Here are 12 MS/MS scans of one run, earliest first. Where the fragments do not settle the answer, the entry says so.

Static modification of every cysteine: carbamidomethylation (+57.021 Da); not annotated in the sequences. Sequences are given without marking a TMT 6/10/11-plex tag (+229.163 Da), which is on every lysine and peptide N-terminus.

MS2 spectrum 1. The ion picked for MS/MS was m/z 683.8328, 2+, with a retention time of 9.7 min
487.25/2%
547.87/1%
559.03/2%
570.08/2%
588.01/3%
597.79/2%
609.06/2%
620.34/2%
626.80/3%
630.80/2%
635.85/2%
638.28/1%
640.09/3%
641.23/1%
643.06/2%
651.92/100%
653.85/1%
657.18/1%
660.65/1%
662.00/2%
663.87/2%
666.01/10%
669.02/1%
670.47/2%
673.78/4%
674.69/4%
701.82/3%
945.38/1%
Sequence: no confident match

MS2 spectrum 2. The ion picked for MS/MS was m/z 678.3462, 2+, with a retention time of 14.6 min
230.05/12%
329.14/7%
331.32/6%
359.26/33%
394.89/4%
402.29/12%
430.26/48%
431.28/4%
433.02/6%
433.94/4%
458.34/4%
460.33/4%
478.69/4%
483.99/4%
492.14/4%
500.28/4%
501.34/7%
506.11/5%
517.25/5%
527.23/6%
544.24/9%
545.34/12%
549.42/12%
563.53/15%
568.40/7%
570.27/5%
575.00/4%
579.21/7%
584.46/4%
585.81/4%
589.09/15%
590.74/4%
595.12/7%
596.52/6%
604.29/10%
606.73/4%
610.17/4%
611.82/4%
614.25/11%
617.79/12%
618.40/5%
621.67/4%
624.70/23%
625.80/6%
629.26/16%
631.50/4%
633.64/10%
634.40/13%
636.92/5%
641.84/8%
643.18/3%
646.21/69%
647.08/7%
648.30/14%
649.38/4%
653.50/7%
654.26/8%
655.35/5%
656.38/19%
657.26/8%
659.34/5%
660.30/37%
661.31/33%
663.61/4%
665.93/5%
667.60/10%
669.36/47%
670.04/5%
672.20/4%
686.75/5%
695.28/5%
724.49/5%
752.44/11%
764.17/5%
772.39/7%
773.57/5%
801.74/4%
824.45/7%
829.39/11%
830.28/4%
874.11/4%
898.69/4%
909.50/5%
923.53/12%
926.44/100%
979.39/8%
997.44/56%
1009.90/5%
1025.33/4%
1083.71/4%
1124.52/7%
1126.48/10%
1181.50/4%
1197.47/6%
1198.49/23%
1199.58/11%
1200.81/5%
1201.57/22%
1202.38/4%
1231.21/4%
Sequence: EAPGPAGGGGGGSR 70%
Ion assignments: y12 = 926.44; y13 = 997.44; b2 = 430.26; prec-H2O 2+ = 669.36; b1 = 359.26; a2 = 402.29; b9 = 923.53; b6 = 752.44; y11 = 829.39; y8 = 604.29; y13-H2O = 979.39; y10 = 772.39; b3 = 527.23; a1 = 331.32; a6 = 724.49; y12-NH3 = 909.50; b13 = 1181.50; y11 isotope = 830.28; b2 isotope = 431.28; b4 = 584.46

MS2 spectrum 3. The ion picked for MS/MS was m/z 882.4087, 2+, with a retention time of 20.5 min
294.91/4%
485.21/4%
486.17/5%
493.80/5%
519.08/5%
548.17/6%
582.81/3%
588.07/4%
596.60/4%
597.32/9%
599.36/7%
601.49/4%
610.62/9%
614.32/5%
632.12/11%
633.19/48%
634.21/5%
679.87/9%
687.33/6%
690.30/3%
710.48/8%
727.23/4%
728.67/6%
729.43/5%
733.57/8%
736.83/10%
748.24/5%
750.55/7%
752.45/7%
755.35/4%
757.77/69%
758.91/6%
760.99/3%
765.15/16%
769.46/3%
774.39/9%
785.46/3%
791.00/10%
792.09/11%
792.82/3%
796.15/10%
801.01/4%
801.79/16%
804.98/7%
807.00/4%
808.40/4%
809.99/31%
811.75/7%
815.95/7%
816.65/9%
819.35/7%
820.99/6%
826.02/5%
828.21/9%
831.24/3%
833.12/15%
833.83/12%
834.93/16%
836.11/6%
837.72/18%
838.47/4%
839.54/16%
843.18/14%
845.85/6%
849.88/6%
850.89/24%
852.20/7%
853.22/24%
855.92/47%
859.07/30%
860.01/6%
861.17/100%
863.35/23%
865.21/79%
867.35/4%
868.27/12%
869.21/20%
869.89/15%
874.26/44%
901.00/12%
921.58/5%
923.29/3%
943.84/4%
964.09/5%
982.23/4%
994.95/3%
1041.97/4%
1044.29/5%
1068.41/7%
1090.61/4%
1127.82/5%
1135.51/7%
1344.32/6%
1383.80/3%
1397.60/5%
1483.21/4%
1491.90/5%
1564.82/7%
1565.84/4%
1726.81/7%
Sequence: unidentified

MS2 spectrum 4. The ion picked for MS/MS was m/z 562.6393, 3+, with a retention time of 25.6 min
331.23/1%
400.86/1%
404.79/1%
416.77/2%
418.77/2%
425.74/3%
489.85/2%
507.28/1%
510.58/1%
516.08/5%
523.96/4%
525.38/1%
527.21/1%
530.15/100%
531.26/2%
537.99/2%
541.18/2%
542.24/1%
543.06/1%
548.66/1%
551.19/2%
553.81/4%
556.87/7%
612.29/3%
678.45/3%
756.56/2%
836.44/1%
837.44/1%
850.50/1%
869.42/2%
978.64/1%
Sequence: RSS(+79.97)PVPPVPERR 45%; RS(+79.97)SPVPPVPERR 10%
Same sequence; the site is what is uncertain.
Ion assignments, taking the likeliest candidate: prec-H3PO4 3+ = 530.15; y9 2+ = 523.96; b10 2+ = 678.45; y7 2+ = 425.74; a3 = 612.29

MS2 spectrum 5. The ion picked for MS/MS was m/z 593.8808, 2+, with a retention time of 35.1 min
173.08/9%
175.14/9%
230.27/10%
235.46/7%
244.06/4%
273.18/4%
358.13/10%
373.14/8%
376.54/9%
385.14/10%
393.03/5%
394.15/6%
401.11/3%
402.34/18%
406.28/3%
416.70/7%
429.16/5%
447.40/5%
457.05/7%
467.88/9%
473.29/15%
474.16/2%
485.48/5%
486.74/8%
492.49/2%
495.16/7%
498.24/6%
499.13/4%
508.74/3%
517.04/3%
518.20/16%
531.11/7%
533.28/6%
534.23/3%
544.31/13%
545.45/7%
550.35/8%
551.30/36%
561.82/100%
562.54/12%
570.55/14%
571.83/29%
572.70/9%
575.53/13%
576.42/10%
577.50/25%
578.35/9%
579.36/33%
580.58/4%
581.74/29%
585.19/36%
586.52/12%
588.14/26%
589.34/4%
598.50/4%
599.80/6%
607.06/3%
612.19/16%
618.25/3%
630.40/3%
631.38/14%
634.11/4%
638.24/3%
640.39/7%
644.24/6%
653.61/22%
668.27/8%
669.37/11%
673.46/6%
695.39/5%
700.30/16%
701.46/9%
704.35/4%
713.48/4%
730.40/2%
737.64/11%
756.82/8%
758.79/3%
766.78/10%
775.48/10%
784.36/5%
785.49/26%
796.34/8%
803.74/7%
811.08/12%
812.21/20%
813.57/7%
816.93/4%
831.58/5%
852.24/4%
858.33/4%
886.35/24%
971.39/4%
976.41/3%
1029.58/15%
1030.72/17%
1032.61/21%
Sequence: ATPVAAAK 80%
Ion assignments: prec-H2O 2+ = 585.19; y6 = 785.49; y7 = 886.35; b2 = 402.34; y3 = 518.20; b5 = 669.37; y1-H2O = 358.13; y2-H2O = 429.16; a1 = 273.18

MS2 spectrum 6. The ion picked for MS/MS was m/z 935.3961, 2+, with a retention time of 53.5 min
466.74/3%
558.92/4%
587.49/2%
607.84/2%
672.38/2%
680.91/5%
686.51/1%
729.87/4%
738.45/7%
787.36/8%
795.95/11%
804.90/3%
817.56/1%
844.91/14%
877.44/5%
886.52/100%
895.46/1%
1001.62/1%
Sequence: KVMDS(+79.97)DEDDDY 99%
Share of listed intensity explained: 92%
Backbone bonds with an ion: 7 of 10
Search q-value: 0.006
Ion assignments: prec-H3PO4 2+ = 886.52; b10 2+ = 844.91; b10-H3PO4 2+ = 795.95; b9 2+ = 787.36; b9-H3PO4 2+ = 738.45; b8-H3PO4 2+ = 680.91; b6-H3PO4 2+ = 558.92; b8 2+ = 729.87; b6 2+ = 607.84; b1 = 587.49; b5-H3PO4 = 1001.62; b2 = 686.51; b3 = 817.56

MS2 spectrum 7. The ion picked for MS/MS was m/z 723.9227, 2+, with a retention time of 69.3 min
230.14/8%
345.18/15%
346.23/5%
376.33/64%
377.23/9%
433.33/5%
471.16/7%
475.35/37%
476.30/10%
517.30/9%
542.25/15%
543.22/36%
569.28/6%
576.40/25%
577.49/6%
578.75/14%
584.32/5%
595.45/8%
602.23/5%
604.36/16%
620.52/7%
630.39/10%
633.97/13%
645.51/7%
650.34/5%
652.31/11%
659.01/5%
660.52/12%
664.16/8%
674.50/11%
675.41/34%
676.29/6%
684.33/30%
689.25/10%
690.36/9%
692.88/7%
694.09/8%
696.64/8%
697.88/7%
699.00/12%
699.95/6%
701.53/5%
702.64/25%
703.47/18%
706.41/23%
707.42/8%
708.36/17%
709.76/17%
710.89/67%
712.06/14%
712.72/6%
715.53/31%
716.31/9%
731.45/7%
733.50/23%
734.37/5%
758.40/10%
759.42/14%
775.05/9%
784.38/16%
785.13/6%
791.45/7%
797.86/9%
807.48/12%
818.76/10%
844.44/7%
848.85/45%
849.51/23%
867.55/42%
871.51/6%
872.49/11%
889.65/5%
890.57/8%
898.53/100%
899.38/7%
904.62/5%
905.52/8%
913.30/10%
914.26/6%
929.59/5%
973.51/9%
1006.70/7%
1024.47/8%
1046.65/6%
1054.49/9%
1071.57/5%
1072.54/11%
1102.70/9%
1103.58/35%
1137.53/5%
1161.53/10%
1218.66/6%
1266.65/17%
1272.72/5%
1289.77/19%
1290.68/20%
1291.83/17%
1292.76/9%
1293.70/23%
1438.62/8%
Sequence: DGPMQITVK 70%
Ion assignments: y1 = 376.33; y2 = 475.35; y3 = 576.40; b1 = 345.18; b4 = 630.39; b5 = 758.40; y2 isotope = 476.30; y4 = 689.25; y1 isotope = 377.23; y8 = 1102.70; b8-NH3 = 1054.49; a3 = 471.16; y3 isotope = 577.49; b6 = 871.51; b8 = 1071.57; a4 = 602.23

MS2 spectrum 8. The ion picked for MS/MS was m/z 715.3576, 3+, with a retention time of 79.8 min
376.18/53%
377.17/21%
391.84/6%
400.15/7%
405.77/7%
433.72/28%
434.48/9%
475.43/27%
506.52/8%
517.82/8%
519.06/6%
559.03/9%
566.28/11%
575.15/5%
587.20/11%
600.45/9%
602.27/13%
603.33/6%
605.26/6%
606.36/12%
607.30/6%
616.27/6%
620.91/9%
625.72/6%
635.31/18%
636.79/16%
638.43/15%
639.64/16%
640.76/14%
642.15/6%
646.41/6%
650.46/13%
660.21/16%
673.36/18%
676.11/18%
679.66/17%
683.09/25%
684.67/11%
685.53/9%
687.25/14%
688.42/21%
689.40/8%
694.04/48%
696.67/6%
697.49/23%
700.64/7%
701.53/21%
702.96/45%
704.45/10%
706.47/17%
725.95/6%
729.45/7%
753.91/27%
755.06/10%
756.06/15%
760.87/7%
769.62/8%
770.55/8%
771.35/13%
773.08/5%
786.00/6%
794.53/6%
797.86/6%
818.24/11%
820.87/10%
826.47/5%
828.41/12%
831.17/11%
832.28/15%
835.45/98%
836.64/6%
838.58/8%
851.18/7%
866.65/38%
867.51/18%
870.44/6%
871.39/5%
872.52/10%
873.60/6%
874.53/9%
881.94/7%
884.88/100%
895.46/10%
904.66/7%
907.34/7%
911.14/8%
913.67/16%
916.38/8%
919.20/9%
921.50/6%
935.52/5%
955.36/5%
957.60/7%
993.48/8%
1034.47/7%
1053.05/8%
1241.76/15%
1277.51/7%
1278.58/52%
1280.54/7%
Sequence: no peptide assigned

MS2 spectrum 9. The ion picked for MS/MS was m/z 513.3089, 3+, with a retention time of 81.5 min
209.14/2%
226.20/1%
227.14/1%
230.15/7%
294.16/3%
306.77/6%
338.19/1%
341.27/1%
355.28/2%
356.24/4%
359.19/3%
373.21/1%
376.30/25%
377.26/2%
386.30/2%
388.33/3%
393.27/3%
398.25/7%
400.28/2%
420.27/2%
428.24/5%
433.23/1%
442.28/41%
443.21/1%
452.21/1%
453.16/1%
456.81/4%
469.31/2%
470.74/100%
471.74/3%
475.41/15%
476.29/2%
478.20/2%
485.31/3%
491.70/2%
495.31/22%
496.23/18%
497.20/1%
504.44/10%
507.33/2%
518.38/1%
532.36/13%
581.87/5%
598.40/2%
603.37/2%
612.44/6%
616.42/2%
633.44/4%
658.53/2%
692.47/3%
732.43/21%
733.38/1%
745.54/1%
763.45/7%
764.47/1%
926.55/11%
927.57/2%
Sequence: ISVSFYHVK 90%
Share of listed intensity explained: 26%
Backbone bonds with an ion: 5 of 8
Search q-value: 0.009
Ion assignments: y1 = 376.30; y2 = 475.41; b7 2+ = 532.36; b6 = 926.55; b5 = 763.45; y3 = 612.44; y3 2+ = 306.77; b8 2+ = 581.87; y1-NH3 = 359.19; y4 2+ = 388.33; prec-H2O 3+ = 507.33; b6 isotope = 927.57; y2 isotope = 476.29; y1 isotope = 377.26; b4 = 616.42; b5 isotope = 764.47

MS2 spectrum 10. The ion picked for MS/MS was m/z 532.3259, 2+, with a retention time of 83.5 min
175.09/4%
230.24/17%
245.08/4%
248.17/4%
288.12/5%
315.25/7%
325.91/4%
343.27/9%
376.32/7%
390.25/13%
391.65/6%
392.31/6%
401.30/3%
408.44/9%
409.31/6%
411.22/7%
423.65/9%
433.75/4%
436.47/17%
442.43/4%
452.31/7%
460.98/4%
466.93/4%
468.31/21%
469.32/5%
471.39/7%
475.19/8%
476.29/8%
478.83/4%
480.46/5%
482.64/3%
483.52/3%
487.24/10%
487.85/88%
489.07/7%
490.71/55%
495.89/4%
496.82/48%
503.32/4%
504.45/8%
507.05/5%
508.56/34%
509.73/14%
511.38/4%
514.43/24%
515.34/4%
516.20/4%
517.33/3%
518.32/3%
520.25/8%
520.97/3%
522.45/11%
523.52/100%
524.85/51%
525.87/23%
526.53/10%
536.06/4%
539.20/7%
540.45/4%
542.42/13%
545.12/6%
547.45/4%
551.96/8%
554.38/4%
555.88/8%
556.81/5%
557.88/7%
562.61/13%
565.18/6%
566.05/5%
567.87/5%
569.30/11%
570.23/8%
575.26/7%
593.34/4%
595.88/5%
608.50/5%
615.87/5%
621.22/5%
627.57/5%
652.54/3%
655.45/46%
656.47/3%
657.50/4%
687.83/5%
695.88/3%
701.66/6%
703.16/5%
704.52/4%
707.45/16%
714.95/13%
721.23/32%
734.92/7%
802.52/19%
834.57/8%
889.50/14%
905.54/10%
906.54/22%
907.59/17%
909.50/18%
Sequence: LQAIFSR 75%
Ion assignments: prec-H2O 2+ = 523.52; b4 = 655.45; y6 = 721.23; a3 = 514.43; b5 = 802.52; b6 = 889.50; b3 = 542.42; y4 = 522.45; b1 = 343.27; b2 = 471.39; a1 = 315.25; y5 = 593.34; y1 = 175.09; b4 isotope = 656.47

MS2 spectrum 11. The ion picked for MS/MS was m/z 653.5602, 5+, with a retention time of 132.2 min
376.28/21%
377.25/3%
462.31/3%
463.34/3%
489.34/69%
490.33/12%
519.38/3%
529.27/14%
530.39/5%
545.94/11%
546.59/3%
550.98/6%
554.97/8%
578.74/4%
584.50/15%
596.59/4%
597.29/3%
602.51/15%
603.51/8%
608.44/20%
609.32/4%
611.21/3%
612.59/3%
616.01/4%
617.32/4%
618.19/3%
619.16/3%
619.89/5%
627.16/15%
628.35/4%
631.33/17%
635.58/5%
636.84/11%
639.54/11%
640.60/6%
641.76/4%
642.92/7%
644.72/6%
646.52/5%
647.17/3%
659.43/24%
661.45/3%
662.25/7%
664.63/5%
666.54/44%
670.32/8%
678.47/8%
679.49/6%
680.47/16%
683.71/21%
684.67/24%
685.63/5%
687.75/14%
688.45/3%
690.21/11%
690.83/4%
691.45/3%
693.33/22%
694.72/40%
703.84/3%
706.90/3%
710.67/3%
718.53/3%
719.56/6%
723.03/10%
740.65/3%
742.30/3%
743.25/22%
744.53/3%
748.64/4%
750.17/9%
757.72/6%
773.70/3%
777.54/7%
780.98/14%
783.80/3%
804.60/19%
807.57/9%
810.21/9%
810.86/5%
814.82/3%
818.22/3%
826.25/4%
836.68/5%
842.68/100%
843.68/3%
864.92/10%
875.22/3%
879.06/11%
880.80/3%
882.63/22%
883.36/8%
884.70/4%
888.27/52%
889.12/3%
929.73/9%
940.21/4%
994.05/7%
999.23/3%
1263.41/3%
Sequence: no confident match

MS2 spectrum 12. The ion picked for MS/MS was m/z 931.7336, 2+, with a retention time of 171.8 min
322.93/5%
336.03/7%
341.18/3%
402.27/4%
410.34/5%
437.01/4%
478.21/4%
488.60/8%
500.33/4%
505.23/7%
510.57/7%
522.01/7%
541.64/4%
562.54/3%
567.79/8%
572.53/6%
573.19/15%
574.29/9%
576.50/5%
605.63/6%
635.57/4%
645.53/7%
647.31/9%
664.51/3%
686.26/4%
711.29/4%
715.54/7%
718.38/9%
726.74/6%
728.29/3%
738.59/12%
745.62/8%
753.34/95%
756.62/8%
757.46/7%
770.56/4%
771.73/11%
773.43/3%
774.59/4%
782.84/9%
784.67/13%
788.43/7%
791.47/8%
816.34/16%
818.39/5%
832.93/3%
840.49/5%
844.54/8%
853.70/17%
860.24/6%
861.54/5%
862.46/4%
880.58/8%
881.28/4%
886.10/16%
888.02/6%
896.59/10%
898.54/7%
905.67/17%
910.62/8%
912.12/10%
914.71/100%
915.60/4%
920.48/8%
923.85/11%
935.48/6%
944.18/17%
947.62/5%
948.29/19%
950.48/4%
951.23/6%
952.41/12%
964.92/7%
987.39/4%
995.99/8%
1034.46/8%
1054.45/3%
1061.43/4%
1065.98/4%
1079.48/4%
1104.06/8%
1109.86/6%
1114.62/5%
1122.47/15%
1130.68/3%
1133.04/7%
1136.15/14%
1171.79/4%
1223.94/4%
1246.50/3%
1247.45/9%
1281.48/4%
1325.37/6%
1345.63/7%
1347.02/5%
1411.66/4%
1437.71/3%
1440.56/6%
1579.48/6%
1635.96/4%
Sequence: no reliable match

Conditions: This one is from Homo sapiens. Experimental condition: fraction: 5. Proteolysis: trypsin. For these measurements the instrument was Orbitrap Fusion Lumos and fragmentation was done by CID. Expect fragment mass errors of up to 0.5 m/z.